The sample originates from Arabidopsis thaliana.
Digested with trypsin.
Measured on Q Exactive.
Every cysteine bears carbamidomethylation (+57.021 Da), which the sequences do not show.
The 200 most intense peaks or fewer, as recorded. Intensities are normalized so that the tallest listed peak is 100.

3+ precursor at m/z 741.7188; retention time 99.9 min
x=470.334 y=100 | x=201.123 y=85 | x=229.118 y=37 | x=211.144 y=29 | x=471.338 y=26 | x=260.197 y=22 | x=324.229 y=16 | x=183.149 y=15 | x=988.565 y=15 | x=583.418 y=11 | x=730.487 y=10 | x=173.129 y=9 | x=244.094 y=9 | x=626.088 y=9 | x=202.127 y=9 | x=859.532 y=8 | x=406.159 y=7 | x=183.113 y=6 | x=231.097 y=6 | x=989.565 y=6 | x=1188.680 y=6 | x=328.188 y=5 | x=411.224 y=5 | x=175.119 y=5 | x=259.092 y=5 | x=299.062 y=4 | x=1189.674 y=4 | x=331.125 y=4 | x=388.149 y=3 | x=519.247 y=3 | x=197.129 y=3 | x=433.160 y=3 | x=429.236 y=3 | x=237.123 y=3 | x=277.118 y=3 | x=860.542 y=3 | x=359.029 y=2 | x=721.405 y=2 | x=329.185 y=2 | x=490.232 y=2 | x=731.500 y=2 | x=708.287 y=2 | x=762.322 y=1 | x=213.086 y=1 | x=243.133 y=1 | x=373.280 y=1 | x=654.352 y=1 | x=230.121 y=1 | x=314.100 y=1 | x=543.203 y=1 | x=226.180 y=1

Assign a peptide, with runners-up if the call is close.
DIVTESDQFSIEEFIPLLK (0.99)

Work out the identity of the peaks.
260.197: y2
373.280: y3
470.334: y4
583.418: y5
730.487: y6
859.532: y7
988.565: y8
1188.680: y10
229.118: b2
328.188: b3
429.236: b4
411.224: b4-H2O
201.123: a2
183.149: int IP-CO
211.144: int IP
213.086: int TE-H2O
231.097: int TE
243.133: int IE
244.094: int DQ
259.092: int EE
277.118: int EF
324.229: int IPL
331.125: int SDQ
388.149: int EEF-H2O
406.159: int EEF
433.160: int TESD
519.247: int IEEF
202.127: a2 iso1
230.121: b2 iso1
471.338: y4 iso1
860.542: y7 iso1
989.565: y8 iso1
1189.674: y10 iso1

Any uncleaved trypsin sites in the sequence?
Missed sites: 0.